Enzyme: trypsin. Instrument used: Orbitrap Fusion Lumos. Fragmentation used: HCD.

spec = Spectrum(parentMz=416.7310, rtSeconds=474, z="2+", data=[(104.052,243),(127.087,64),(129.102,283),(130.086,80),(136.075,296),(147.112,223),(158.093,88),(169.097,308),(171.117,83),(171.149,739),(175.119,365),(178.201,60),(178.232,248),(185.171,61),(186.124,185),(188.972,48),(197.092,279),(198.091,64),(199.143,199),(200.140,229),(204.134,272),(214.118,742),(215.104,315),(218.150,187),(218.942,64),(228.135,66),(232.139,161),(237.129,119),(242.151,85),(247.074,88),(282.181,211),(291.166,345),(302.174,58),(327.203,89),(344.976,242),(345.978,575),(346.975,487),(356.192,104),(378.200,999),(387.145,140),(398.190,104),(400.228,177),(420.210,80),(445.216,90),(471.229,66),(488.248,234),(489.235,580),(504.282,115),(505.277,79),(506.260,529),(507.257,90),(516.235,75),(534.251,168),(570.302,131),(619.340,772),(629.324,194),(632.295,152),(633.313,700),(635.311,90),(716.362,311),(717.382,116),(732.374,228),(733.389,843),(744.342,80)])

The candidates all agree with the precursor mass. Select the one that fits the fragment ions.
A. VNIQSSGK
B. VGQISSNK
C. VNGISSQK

Option A.

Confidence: 0.99
What each peak is: y1-H2O (129.102), y1-NH3 (130.086), y1 (147.112), a2 (186.124), b2-NH3 (197.092), internal NI-CO (200.140), y2 (204.134), b2 (214.118), internal NI (228.135), internal IQ (242.151), y3 (291.166), b3 (327.203), internal NIQ (356.192), y4 (378.200), y5-H2O (488.248), y5 (506.260), y6 (619.340), b6 (629.324), y7-NH3 (716.362), y7 (733.389)